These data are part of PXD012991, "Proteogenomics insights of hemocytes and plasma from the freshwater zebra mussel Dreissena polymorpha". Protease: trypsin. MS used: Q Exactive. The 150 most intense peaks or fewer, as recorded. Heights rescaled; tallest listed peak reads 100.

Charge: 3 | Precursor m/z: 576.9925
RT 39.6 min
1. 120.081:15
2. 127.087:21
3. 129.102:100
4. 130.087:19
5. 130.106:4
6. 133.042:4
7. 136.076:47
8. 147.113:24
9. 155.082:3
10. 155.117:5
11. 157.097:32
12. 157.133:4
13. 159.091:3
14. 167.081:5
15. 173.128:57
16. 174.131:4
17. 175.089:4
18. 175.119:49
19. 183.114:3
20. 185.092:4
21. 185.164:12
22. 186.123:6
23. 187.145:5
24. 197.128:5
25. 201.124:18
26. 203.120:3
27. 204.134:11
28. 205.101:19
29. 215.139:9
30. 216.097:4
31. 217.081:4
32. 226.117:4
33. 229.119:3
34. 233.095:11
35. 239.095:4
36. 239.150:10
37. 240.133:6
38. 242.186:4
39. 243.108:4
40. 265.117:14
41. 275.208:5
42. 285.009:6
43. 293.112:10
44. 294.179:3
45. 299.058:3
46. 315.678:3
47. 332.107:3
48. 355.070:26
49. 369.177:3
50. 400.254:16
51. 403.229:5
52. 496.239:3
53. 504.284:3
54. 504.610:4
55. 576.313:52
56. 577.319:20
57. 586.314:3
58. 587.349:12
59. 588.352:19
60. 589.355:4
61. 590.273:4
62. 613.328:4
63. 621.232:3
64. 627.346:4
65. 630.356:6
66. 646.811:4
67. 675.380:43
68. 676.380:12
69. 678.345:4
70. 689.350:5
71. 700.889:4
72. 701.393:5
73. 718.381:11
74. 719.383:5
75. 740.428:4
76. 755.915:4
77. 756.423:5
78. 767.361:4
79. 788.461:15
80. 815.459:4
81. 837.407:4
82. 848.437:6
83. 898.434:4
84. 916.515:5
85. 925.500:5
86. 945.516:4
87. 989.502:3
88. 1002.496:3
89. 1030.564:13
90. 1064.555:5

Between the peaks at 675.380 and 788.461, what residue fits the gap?
Gap: 113.081 | Match: leucine or isoleucine (L/I) | Residue mass: 113.084

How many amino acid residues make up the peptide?
Residue count: 15.

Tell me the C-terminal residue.
Arginine, R.

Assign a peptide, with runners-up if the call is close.
TVQKEINQLSGKLDR (confidence 99%)

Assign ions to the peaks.
175.119,y1
403.229,y3
588.352,y5
675.380,y6
788.461,y7
916.515,y8
1030.564,y9
700.889,y12^2
201.124,b2
586.314,b5
755.915,y13-H2O^2
756.423,y13-NH3^2
183.114,b2-H2O
173.128,a2
174.131,a2 M+1
589.355,y5 M+1
676.380,y6 M+1
701.393,y12^2 M+1

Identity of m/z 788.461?
m/z: 788.461 | Ion: y7 | Description: the last 7 residues (LSGKLDR), charge 1+

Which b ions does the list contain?
b2 and b5.

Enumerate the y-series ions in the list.
y1, y3, y5, y6, y7, y8, y9 and y12.

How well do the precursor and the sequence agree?
The calculated m/z comes out at 576.9916, for an error of +1.5 ppm.